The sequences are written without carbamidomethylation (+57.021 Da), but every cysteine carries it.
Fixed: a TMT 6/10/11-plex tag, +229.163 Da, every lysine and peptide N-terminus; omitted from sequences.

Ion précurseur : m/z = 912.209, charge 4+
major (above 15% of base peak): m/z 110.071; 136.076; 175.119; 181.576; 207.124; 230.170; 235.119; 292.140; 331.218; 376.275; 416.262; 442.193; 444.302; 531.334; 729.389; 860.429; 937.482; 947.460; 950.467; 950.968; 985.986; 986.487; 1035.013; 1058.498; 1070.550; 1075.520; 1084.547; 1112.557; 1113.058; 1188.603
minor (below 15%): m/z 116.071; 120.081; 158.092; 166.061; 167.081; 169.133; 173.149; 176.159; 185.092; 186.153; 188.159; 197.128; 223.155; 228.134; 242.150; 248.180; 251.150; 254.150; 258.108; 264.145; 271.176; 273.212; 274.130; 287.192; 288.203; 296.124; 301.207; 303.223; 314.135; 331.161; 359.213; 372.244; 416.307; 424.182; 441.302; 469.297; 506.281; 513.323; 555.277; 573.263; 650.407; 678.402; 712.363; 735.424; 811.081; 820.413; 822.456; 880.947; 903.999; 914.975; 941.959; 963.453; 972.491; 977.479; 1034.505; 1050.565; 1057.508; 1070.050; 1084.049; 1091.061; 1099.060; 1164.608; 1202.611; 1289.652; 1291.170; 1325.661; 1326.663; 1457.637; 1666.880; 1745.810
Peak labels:
- immonium H, 110.071
- immonium F, 120.081
- immonium Y, 136.076
- y1-NH3, 158.092
- internal-PS-H2O, 167.081
- internal-PV-CO, 169.133
- y1, 175.119
- internal-PS, 185.092
- internal-PV, 197.128
- internal-PH-CO, 207.124
- internal-HL-CO, 223.155
- internal-LN, 228.134
- tag ion, 230.170
- internal-PH, 235.119
- internal-LQ, 242.150
- internal-HL, 251.150
- internal-PVG, 254.150
- internal-EQ, 258.108
- y2-NH3, 271.176
- y2, 288.203
- internal-GPH, 292.140
- internal-PSE-H2O, 296.124
- a1, 303.223
- internal-PSE, 314.135
- b1, 331.218
- y3, 416.262
- a2, 416.307
- internal-PSEQ, 442.193
- b2, 444.302
- b3-H2O, 513.323
- b3, 531.334
- internal-PSEQI, 555.277
- a4, 650.407
- b4, 678.402
- y6-NH3, 712.363
- y6, 729.389
- b5, 735.424
- b6, 822.456
- y7, 860.429
- b7, 937.482
- b15-NH3²⁺, 941.959
- y8, 947.460
- b15²⁺, 950.467
- b15²⁺+i, 950.968
- b16-NH3²⁺, 977.479
- b16²⁺, 985.986
- b16²⁺+i, 986.487
- b17²⁺, 1034.505
- b17²⁺+i, 1035.013
- b8, 1050.565
- y9-H2O, 1057.508
- y9-NH3, 1058.498
- y9, 1075.520
- b18²⁺, 1084.049
- b18²⁺+i, 1084.547
- b19²⁺, 1112.557
- b19²⁺+i, 1113.058
- b9, 1164.608
- y10, 1188.603
- y11, 1325.661
- y11+i, 1326.663
Assignment: TLSFGSDLNYATREDAPVGPHLQSMPSEQIR
Assignment confidence: almost certain
Alternatives: -
Mods: only the fixed ones; Chemical formula: C155[13C]4H250N43[15N]O52S; Monoisotopic mass: 3644.8096 Da; Backbone bonds with an ion: 23 of 30; Source protein: Eukaryotic translation initiation factor 3 subunit A (Eif3a, P23116); Residues: 490-520; Protein's organism: Mus musculus; Order not fixed by the main ion series: Y10-D15, P26-E28

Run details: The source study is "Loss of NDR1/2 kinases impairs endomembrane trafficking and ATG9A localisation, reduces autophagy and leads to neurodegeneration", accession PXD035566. In terms of species, the sample is from Mus musculus. Recorded for this sample: strain: C57BL/6J background; material: hippocampus; time: postnatal day 20; extract: total proteome (phospho-enrichment flow-through), high-pH reversed-phase fraction; tmt mix: 5 control and 5 Ndr1/2 double knockout hippocampi; fraction: high-pH fraction 4. Protease for the digest: trypsin. How were the spectra acquired? On Orbitrap Eclipse, using HCD.